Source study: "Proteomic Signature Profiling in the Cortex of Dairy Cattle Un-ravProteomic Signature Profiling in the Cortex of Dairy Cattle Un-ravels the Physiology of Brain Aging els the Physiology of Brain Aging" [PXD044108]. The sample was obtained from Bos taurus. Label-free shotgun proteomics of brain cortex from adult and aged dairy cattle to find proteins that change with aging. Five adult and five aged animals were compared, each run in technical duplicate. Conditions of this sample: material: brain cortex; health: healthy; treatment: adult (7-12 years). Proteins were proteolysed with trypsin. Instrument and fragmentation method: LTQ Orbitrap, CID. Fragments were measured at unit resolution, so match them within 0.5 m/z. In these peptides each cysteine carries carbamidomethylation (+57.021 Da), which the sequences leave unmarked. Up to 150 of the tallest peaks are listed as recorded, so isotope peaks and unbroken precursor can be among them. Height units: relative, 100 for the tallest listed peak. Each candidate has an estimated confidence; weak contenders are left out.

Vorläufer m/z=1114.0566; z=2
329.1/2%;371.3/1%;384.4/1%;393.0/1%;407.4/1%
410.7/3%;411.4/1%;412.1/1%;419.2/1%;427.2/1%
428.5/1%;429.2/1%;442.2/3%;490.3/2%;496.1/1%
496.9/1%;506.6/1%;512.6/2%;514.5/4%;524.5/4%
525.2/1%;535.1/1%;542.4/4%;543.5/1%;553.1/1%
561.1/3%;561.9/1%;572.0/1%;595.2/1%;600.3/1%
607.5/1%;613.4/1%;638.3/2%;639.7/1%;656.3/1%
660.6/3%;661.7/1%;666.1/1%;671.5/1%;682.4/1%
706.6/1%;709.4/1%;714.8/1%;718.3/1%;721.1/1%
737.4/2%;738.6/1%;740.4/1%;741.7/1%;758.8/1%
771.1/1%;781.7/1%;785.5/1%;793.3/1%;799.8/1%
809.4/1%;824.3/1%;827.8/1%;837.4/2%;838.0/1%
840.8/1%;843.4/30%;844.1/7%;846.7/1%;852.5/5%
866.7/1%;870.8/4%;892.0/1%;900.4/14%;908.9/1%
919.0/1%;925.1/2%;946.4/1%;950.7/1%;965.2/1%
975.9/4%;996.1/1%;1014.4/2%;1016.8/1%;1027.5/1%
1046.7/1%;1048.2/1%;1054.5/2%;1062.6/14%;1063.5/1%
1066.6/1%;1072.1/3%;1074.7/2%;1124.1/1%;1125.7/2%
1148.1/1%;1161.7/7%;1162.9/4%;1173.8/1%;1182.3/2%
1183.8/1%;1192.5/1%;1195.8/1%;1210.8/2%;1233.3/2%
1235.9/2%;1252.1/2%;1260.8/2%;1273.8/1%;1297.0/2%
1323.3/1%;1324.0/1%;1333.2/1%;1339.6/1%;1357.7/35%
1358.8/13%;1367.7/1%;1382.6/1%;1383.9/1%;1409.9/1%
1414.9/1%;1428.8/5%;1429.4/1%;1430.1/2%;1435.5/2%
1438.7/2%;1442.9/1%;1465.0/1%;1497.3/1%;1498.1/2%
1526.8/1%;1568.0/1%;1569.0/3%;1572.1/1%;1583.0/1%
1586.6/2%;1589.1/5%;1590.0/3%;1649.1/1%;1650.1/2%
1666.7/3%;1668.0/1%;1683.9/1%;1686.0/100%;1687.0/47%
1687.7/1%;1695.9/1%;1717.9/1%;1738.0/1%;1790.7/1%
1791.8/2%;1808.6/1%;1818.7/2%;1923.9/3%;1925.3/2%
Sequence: LSVEIPCAPVVSEADVAADER
Estimated confidence: near certain
Mods: only the fixed ones; Formula: C94H155N25O35S; Calculated mass: 2226.0838 Da; Error: +6.7 ppm; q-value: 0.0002; Source protein: Microtubule-associated protein (MAP2, F1MEW3); Residues: 1344-1364; Measured neutral mass: 2226.099 Da
Peak identities:
mz,ion
1686.0,y_16
1687.0,y_16 M+1
1357.7,y_13
843.4,y_16(2+)
900.4,y_17(2+)
1062.6,y_10
1358.8,y_13 M+1
1161.7,y_11
852.5,b_8-H2O
1589.1,y_15
1428.8,y_14
514.5,a_5
1162.9,y_11 M+1
542.4,b_5
524.5,b_5-H2O
870.8,b_8
660.6,y_6
1666.7,b_16
1923.9,b_19
1590.0,y_15 M+1
490.3,y_4
661.7,y_6 M+1
543.5,b_5 M+1
1063.5,y_10 M+1